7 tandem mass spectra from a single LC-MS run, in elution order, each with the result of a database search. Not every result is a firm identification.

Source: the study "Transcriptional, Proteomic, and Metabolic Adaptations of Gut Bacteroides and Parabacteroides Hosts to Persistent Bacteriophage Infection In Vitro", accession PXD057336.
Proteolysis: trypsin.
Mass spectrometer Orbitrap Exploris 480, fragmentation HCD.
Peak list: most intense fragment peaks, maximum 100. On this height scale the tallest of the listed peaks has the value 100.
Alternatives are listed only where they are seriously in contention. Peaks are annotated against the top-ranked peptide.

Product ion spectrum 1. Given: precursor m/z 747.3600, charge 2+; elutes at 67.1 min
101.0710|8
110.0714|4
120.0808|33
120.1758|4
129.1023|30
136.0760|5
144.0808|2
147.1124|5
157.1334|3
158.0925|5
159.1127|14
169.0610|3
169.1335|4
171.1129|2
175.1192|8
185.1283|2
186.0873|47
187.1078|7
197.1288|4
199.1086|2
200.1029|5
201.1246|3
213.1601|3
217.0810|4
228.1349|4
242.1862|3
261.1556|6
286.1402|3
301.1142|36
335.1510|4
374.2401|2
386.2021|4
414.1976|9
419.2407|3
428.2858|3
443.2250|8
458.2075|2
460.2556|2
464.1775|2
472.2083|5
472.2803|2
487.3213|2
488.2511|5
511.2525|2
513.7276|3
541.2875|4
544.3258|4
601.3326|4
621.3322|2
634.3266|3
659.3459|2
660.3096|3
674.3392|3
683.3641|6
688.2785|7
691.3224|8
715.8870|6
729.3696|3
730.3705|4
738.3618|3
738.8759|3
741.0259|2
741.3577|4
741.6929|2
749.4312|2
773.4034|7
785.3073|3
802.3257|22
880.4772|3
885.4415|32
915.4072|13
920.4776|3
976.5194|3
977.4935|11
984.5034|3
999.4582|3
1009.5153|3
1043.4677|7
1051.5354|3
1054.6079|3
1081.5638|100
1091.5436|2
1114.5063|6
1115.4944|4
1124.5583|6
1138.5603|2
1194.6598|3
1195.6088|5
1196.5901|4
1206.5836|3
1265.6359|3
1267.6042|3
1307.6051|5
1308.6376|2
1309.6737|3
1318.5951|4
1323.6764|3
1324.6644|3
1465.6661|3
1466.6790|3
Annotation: y1-H2O+ = 129.1023 | y1+ = 147.1124 | a2+ = 159.1127 | b2+ = 187.1078 | y2+ = 261.1556 | y3+ = 374.2401 | y4+ = 487.3213 | p-H2O++ = 738.3618 | y8+ = 976.5194 | y9+ = 1091.5436 | y10+ = 1206.5836 | y11+ = 1307.6051
Sequence: SVTDDNDLM[Oxidation]IINK (prob. 90%)
Share of listed intensity explained: 12%
Measured neutral mass: 1492.705 Da
Probable co-eluting peptide: KLTDSEVFGFAQINSEHC[Carbamidomethyl]R, charge 3, m/z 746.69; its peaks: y1+ = 175.1192 | b2+ = 242.1862 | y2+ = 335.1510 | y3+ = 472.2083 | b6+ = 674.3392 | y5+ = 688.2785 | b7+ = 773.4034 | y6+ = 802.3257 | y7+ = 915.4072 | b8+ = 920.4776 | b9+ = 977.4935 | y8+ = 1043.4677 | y9+ = 1114.5063 | b10+ = 1124.5583 | y11+ = 1318.5951 | y12+ = 1465.6661

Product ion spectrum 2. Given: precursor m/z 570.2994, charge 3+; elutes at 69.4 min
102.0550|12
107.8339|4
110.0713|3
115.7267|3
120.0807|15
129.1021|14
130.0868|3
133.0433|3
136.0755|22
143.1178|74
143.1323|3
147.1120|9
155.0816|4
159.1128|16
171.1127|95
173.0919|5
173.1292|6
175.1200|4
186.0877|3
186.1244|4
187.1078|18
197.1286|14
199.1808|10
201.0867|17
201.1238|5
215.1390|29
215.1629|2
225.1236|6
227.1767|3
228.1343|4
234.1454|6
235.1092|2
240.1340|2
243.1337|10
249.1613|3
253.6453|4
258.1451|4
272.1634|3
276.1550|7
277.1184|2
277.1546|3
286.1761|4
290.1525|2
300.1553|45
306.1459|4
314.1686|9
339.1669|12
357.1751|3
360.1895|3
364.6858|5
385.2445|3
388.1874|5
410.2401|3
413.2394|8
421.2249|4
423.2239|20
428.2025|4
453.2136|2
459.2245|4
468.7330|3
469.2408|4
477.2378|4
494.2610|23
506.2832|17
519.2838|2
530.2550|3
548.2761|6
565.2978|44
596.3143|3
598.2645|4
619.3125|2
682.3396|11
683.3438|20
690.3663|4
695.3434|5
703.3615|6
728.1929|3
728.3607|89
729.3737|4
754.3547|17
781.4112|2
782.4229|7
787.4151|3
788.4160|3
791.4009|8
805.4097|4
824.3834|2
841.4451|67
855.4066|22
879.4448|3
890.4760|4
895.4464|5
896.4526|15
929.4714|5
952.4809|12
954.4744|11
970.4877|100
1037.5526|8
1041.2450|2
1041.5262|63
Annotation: immonium E = 102.0550 | immonium H = 110.0713 | immonium Y = 136.0755 | y1+ = 175.1200 | a2+ = 199.1808 | b2+ = 227.1767 | y4++ = 253.6453 | y4+ = 506.2832 | y9++ = 519.2838 | y6+ = 782.4229 | y9+ = 1037.5526
Sequence: LLNAMEPGTYLPPHR (prob. 45%); ISNNRGLVTVDYTEK (prob. 15%)
Different peptides fit this precursor.
Measured neutral mass: 1707.876 Da
Probable co-eluting peptide: VAELYAAFEK, charge 2, m/z 570.80; its peaks: y1+ = 147.1120 | b2+ = 171.1127 | y2+ = 276.1550 | b3+ = 300.1553 | b4+ = 413.2394 | y3+ = 423.2239 | y4+ = 494.2610 | y5+ = 565.2978 | y6+ = 728.3607 | y7+ = 841.4451 | y8+ = 970.4877 | y9+ = 1041.5262

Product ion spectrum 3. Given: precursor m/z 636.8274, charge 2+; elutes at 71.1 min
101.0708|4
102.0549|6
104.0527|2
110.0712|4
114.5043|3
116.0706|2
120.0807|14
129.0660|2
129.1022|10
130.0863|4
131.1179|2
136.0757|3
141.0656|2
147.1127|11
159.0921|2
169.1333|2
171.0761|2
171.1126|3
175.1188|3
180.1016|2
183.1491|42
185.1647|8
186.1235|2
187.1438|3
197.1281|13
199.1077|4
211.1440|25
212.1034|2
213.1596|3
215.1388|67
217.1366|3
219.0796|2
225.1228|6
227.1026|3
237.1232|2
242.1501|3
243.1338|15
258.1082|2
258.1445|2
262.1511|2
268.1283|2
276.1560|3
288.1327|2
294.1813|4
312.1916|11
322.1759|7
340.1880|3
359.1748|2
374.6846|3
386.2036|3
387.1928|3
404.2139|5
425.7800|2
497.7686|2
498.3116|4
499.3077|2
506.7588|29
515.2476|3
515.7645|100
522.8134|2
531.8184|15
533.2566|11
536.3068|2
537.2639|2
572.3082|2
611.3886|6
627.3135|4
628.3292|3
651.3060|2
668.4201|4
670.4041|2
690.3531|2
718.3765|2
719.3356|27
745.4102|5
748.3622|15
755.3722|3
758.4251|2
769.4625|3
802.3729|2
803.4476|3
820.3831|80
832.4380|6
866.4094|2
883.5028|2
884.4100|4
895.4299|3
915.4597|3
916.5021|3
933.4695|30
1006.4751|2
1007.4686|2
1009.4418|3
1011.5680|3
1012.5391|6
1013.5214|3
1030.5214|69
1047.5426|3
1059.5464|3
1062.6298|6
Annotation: immonium Q = 101.0708 | a1+ = 102.0549 | y1-H2O+ = 129.1022 | y1-NH3+ = 130.0863 | y1+ = 147.1127 | immonium W = 159.0921 | int. LP-CO = 183.1491 | int. LP = 211.1440 | a2+ = 215.1388 | b2-H2O+ = 225.1228 | b2+ = 243.1338 | int. EQ = 258.1082 | y2-H2O+ = 258.1445 | y2+ = 276.1560 | int. TW = 288.1327 | a3+ = 312.1916 | b3-H2O+ = 322.1759 | b3+ = 340.1880 | y3-H2O+ = 386.2036 | y3+ = 404.2139 | y8-H2O++ = 506.7588 | y4-H2O+ = 515.2476 | y8++ = 515.7645 | y4+ = 533.2566 | b5-H2O+ = 536.3068 | y9++ = 572.3082 | int. PLTWE = 627.3135 | y5+ = 719.3356 | int. PLTWEQ = 755.3722 | y6-H2O+ = 802.3729 | y6+ = 820.3831 | y7-H2O+ = 915.4597 | y7+ = 933.4695 | y8+ = 1030.5214
Sequence: ELPLTWEQEK (prob. 99%)
Share of listed intensity explained: 72%
Measured neutral mass: 1271.640 Da
Probable co-eluting peptide: REVLLGTNQFPNFNEK, charge 3, m/z 636.00; its peaks: y4+ = 537.2639 | b5+ = 611.3886 | y5+ = 651.3060 | y6+ = 748.3622 | b7+ = 769.4625 | b8+ = 883.5028 | y7+ = 895.4299

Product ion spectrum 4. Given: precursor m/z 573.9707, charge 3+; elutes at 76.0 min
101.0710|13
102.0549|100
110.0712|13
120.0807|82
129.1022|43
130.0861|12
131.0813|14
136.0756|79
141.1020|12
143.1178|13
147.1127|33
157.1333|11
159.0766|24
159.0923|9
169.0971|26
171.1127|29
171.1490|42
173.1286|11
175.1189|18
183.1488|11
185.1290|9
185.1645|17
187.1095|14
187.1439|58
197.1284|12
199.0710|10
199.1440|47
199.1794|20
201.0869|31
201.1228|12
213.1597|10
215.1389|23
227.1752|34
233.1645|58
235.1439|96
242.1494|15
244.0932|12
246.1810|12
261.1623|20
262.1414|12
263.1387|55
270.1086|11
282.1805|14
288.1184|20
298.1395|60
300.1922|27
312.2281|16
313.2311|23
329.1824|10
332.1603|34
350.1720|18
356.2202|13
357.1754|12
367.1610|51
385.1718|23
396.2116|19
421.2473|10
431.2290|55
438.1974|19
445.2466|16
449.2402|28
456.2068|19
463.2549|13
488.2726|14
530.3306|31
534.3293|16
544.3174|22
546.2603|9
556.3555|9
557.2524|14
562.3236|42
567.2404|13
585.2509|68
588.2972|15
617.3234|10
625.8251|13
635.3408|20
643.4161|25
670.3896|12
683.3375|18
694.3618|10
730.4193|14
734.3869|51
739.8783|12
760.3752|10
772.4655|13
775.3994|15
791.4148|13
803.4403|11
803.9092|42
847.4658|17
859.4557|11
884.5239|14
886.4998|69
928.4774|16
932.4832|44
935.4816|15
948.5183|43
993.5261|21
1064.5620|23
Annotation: immonium E = 102.0549 | y1-H2O+ = 129.1022 | y1-NH3+ = 130.0861 | immonium Y = 136.0756 | a2+ = 143.1178 | y1+ = 147.1127 | immonium W = 159.0923 | b2+ = 171.1127 | b3+ = 242.1494 | y2+ = 262.1414 | y5-H2O+ = 617.3234 | y10++ = 625.8251 | y5+ = 635.3408 | y11++ = 683.3375 | y12++ = 739.8783 | y13++ = 775.3994 | y14++ = 803.9092 | y8+ = 993.5261 | y9+ = 1064.5620
Sequence: IGALDWATEKPLYDK (prob. 75%); IGALDWATEKPIYDK (prob. 25%)
The sequence fits with Ile and with Leu.
Measured neutral mass: 1718.890 Da

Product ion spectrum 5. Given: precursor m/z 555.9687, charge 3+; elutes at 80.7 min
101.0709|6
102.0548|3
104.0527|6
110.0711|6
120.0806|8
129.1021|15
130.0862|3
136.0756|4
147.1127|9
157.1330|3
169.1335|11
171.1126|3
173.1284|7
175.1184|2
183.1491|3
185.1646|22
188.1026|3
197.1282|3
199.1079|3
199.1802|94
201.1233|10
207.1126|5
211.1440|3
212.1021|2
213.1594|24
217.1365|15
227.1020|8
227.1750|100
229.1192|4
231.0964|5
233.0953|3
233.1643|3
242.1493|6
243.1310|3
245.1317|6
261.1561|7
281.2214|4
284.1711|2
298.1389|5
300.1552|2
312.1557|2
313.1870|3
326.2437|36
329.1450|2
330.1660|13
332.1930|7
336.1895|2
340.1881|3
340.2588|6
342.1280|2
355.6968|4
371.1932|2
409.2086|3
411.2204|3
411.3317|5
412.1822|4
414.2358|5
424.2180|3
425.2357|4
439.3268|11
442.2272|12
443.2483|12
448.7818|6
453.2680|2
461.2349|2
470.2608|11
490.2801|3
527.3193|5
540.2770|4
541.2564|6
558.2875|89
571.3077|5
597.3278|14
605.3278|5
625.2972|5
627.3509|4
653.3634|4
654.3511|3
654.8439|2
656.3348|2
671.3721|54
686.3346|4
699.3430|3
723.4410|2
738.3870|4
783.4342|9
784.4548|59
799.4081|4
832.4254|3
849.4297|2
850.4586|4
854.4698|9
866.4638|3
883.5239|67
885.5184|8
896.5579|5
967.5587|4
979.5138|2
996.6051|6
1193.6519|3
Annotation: immonium E = 102.0548 | immonium M = 104.0527 | immonium H = 110.0711 | y1-H2O+ = 129.1021 | y1-NH3+ = 130.0862 | y1+ = 147.1127 | y3++ = 207.1126 | a2+ = 217.1365 | b2+ = 245.1317 | y2+ = 284.1711 | y11++ = 597.3278 | y5+ = 627.3509 | y12++ = 654.8439 | b6+ = 699.3430 | y7+ = 783.4342 | y8+ = 854.4698 | y9+ = 967.5587 | y11+ = 1193.6519
Sequence: IMIDPELAGVTIEHK (prob. 45%); IMIDPELAGVTLEHK (prob. 45%)
The sequence fits with Ile and with Leu.
Measured neutral mass: 1664.884 Da
Probable co-eluting peptide: LLVILPEANK, charge 2, m/z 555.35; its peaks: b2+ = 227.1750 | y2+ = 261.1561 | b3+ = 326.2437 | y3+ = 332.1930 | b4+ = 439.3268 | y4+ = 461.2349 | y5+ = 558.2875 | y6+ = 671.3721 | y7+ = 784.4548 | y8+ = 883.5239 | y9+ = 996.6051

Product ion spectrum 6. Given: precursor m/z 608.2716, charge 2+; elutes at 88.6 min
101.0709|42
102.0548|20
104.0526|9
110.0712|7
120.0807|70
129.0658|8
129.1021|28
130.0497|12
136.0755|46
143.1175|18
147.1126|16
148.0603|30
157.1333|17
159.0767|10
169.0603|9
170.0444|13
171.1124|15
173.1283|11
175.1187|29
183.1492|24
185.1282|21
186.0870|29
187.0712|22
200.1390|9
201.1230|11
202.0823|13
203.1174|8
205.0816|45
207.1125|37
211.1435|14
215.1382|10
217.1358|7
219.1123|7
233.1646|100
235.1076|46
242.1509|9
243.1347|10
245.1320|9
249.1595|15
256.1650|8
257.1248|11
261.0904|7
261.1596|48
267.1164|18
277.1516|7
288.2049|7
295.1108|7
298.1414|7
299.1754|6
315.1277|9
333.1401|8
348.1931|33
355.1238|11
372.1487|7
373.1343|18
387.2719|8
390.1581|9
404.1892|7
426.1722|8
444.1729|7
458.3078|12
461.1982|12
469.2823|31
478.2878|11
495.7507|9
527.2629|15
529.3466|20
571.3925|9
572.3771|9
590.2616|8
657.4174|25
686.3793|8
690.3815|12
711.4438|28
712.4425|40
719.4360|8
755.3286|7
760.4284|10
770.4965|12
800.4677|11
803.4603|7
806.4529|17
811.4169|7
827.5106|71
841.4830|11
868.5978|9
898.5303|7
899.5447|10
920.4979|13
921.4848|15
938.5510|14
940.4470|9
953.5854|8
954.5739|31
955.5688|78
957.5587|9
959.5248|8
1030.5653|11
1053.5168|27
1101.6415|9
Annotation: immonium Q = 101.0709 | immonium E = 102.0548 | immonium M = 104.0526 | immonium F = 120.0807 | y1-H2O+ = 130.0497 | immonium Y = 136.0755 | y1+ = 148.0603 | y2-H2O+ = 187.0712 | y2+ = 205.0816 | a2+ = 207.1125 | b2+ = 235.1076 | int. AGQ = 257.1248 | y3-H2O+ = 315.1277 | y3+ = 333.1401 | b3+ = 348.1931 | y4-H2O+ = 372.1487 | y4-NH3+ = 373.1343 | y4+ = 390.1581 | int. FAGQ = 404.1892 | y5-NH3+ = 444.1729 | y5+ = 461.1982 | b5-H2O+ = 590.2616
Sequence: AYLMEFAGQGE (prob. 99%)
Share of listed intensity explained: 29%
Source protein: Peptide chain release factor 2 (prfB, A0A6N2X4L8)
Measured neutral mass: 1214.529 Da
Probable co-eluting peptide: FIQGLQAALVR, charge 2, m/z 608.37; its peaks: y1+ = 175.1187 | b2+ = 261.1596 | y3+ = 387.2719 | y4+ = 458.3078 | y5+ = 529.3466 | y8+ = 827.5106 | y9+ = 955.5688

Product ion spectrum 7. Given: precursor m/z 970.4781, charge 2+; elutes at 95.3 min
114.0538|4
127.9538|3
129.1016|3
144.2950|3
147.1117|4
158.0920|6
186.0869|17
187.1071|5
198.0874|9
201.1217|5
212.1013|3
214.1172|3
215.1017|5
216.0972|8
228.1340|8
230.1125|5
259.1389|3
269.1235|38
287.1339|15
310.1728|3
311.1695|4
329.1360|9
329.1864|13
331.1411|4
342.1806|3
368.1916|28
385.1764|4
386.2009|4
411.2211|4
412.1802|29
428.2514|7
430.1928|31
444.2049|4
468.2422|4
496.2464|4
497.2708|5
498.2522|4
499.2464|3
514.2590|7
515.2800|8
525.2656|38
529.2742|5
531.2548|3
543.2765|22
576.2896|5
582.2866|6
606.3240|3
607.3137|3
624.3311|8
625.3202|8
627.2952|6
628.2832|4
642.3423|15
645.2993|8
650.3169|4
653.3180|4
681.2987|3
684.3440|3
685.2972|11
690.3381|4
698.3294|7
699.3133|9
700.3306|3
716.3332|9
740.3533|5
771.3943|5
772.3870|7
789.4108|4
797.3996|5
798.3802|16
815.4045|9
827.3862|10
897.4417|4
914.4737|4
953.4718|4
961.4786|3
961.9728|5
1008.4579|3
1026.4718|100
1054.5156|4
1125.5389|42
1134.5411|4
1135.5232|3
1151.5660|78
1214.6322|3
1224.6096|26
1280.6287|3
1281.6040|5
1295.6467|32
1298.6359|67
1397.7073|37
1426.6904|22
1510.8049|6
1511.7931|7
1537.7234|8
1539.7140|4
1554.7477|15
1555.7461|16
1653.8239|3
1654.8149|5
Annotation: y1-H2O+ = 129.1016 | y1+ = 147.1117 | a2+ = 158.0920 | b2+ = 186.0869 | int. TV = 201.1217 | int. VQ = 228.1340 | a3+ = 259.1389 | b3-H2O+ = 269.1235 | b3+ = 287.1339 | int. QMA = 331.1411 | int. PML = 342.1806 | b4-H2O+ = 368.1916 | b4+ = 386.2009 | y4+ = 468.2422 | b5-H2O+ = 496.2464 | b5+ = 514.2590 | y5+ = 525.2656 | b6-H2O+ = 627.2952 | b6+ = 645.2993 | y6+ = 685.2972 | b7-H2O+ = 698.3294 | b7-NH3+ = 699.3133 | b7+ = 716.3332 | b8-H2O+ = 797.3996 | y7+ = 798.3802 | b8+ = 815.4045 | b9-NH3+ = 897.4417 | b9+ = 914.4737 | p-H2O++ = 961.4786 | p-H2O++ iso1 = 961.9728 | y9-H2O+ = 1008.4579 | y9+ = 1026.4718 | y10+ = 1125.5389 | y11+ = 1224.6096 | y12+ = 1295.6467 | y13+ = 1426.6904 | y14-NH3+ = 1537.7234 | y14+ = 1554.7477 | y14+ iso1 = 1555.7461 | y15+ = 1653.8239 | y15+ iso1 = 1654.8149
Sequence: NATVQMAVVPMLC[Carbamidomethyl]GSSFK (prob. 99%)
Share of listed intensity explained: 51%
Measured neutral mass: 1938.942 Da
Probable co-eluting peptide: DVNTLVFPNLSSANSAYK, charge 2, m/z 970.49; its peaks: b2+ = 215.1017 | y2+ = 310.1728 | b4+ = 430.1928 | b5+ = 543.2765 | y5+ = 582.2866 | b6+ = 642.3423 | y7+ = 740.3533 | b7+ = 789.4108 | y8+ = 827.3862 | y10+ = 1054.5156 | y11+ = 1151.5660 | y12+ = 1298.6359 | y13+ = 1397.7073